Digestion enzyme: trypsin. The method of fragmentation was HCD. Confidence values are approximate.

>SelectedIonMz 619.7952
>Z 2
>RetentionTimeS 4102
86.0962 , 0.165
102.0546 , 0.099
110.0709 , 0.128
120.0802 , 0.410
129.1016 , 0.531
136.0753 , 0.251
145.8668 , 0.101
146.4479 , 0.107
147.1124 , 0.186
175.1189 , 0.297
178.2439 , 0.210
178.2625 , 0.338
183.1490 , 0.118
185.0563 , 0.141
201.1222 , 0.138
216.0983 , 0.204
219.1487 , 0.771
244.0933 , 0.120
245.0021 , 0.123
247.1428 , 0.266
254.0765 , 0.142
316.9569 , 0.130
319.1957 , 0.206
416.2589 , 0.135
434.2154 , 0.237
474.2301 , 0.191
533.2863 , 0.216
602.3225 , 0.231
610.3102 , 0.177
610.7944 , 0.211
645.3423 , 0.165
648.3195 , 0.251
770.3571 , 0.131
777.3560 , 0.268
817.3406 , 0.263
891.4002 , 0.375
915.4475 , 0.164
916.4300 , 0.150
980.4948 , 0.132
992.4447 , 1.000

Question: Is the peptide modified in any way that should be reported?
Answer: None to report.

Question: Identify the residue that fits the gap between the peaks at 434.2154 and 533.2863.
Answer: The difference is 99.0709, which corresponds to valine (V), residue mass 99.0684.

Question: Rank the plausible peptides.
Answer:
- FVTNEDVGAMR (confident)

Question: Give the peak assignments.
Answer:
102.05 → imm E
120.08 → imm F
175.12 → y1
201.12 → int VT
216.10 → int TN
219.15 → a2
244.09 → int NE
247.14 → b2
434.22 → y4
533.29 → y5
610.79 → prec-H2O++
648.32 → y6
777.36 → y7
891.40 → y8
992.44 → y9